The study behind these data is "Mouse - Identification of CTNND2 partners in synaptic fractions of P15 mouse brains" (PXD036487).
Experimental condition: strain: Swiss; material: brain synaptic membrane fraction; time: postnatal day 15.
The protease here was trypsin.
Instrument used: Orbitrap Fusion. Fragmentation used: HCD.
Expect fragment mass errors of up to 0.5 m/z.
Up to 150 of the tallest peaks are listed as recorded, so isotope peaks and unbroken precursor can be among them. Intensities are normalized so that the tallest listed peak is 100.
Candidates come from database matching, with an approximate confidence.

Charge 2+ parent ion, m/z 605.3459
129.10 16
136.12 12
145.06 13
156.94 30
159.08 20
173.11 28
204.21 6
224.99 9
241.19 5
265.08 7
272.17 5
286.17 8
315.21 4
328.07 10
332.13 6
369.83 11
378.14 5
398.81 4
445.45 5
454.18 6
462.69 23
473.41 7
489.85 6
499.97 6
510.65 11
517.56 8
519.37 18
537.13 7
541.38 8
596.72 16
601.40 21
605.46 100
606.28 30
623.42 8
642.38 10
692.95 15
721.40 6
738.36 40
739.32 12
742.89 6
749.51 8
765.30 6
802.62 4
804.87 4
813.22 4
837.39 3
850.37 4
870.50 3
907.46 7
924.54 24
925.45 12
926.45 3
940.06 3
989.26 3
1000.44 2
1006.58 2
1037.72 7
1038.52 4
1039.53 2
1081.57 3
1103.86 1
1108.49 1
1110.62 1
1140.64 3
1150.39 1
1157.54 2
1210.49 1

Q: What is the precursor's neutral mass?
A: Neutral mass = 2 × (m/z − 1.00728) = 1208.677 Da.

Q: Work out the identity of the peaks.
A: 204.21 [y2+ +GK]; 332.13 [y3+ +Q]; 601.40 [y5+ +RL]; 738.36 [y6+ +H]; 369.83 [y6++]; 924.54 [y7+ +W]; 462.69 [y7++]; 1037.72 [y8+ +L]; 519.37 [y8++]; 173.11 [b2+ +TA]; 286.17 [b3+ +L]; 765.30 [b6+ +WHR]; 1006.58 [b8+ +LQ]; 129.10 [y1-H2O+]; 315.21 [y3-NH3+]; 721.40 [y6-NH3+]; 907.46 [y7-NH3+]; 454.18 [b4-H2O+]; 145.06 [a2+]; 596.72 [precursor-H2O++]; 159.08 [imm W]; 739.32 [y6+ 13C]; 925.45 [y7+ 13C]

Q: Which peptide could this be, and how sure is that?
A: TALWHRLQGK - secure

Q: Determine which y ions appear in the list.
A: y2, y3, y5, y6, y7 and y8.

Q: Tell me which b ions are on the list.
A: b2, b3, b6 and b8.

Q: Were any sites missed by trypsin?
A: 1, after R6.

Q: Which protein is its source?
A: Rab-like protein 6 (Rabl6, Q5U3K5), residues 57 to 66.